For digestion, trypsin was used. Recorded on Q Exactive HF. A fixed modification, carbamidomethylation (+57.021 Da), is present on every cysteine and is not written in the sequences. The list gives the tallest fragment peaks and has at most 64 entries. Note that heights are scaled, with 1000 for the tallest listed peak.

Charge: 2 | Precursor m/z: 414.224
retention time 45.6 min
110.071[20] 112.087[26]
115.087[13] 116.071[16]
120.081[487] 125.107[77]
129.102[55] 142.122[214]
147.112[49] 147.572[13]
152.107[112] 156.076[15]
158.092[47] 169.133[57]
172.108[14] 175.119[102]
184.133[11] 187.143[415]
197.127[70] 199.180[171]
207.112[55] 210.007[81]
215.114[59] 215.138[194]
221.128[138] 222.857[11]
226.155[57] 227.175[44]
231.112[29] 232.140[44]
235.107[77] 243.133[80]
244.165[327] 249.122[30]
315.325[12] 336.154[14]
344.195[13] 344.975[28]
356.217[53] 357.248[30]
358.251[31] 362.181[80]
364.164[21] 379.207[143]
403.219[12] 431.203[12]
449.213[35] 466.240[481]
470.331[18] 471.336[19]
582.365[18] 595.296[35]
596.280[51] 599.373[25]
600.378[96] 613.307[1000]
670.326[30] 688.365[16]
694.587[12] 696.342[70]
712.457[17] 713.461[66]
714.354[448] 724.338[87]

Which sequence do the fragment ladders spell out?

Taking the precursor at m/z 414.224 with its charge of 2+, we get a neutral mass of 826.433 Da.

From a start of water plus a proton (19.018), the y ions read from the C-terminal end:
y1 175.119: +156.101 = R
y2 232.140: +57.021 = G
y3 379.207: +147.067 = F
y4 466.240: +87.033 = S
y5 613.307: +147.067 = F
y6 714.354: +101.047 = T
MH+ - last y ion: 113.09 = L/I

Answer: the peptide is LTFSFGR, with calculated mass 826.434 Da. These steps cannot tell L from I.

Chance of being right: 99%
Ions assigned:
- y5, 613.307
- imm. F, 120.081
- y4, 466.240
- y6, 714.354
- a2, 187.143
- b2, 215.138
- y3, 379.207
- int TF-CO, 221.128
- y1, 175.119
- y3-NH3, 362.181
- int FS, 235.107
- y6-H2O, 696.342
- b2-H2O, 197.127
- y2-NH3, 215.114
- int FS-CO, 207.112
- y5-NH3, 596.280
- y1-NH3, 158.092
- y2, 232.140
- y5-H2O, 595.296
- y4-NH3, 449.213
- int TF, 249.122
- int TF-H2O, 231.112
- imm. R-NH3, 112.087
- int TFS, 336.154
- b3-H2O, 344.195
Likely also present: IIELLPK [z=2] - y1 147.112, b2 227.175, y2 244.165, b3 356.217, y3 357.248, y4 470.331, y5 599.373, y6 712.457